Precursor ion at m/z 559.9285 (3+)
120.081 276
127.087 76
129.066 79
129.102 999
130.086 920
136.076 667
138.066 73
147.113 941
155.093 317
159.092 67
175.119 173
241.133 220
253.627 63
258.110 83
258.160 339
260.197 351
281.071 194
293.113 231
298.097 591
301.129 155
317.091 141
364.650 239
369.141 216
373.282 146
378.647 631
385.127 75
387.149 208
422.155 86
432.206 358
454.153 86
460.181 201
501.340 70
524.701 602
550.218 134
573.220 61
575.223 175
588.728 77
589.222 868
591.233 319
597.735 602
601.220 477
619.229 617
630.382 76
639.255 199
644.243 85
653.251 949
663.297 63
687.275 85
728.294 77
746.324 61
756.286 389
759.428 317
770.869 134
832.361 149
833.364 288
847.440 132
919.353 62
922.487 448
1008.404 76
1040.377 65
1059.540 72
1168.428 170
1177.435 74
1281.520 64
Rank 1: HC(cam)SSFHYEEQLLK (prob. 99%)
PTMs: carbamidomethylation on C2
Chemical formula: C74H108N20O23S
Theoretical neutral mass: 1676.7617 Da
Explained intensity: 73%
Protein: C1q domain-containing protein (DPMN_045756, A0A9D4D6K5)
Residues: 10-22
Residues the ladder does not order: H1-C2, S4-F5
Annotated peaks:
- 120.081: Imm-F
- 129.102: y1-H2O
- 130.086: y1-NH3
- 136.076: Imm-Y
- 147.113: y1
- 258.110: int. EQ
- 260.197: y2
- 293.113: int. YE
- 298.097: b2
- 301.129: int. HY
- 369.141: int. EEQ-H2O
- 373.282: y3
- 378.647: b6^2
- 385.127: b3
- 387.149: int. EEQ
- 422.155: int. YEE
- 454.153: b4-H2O
- 460.181: b7^2
- 501.340: y4
- 524.701: b8^2
- 550.218: int. YEEQ
- 589.222: b9^2
- 591.233: a5
- 601.220: b5-H2O
- 619.229: b5
- 630.382: y5
- 644.243: b10-H2O^2
- 653.251: b10^2
- 728.294: a6
- 756.286: b6
- 759.428: y6
- 919.353: b7
- 922.487: y7
- 1059.540: y8
- 1177.435: b9

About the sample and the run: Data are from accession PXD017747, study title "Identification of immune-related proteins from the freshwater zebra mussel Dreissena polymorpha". In terms of species, the sample is from Dreissena polymorpha. enzyme=trypsin. Run on Q Exactive HF.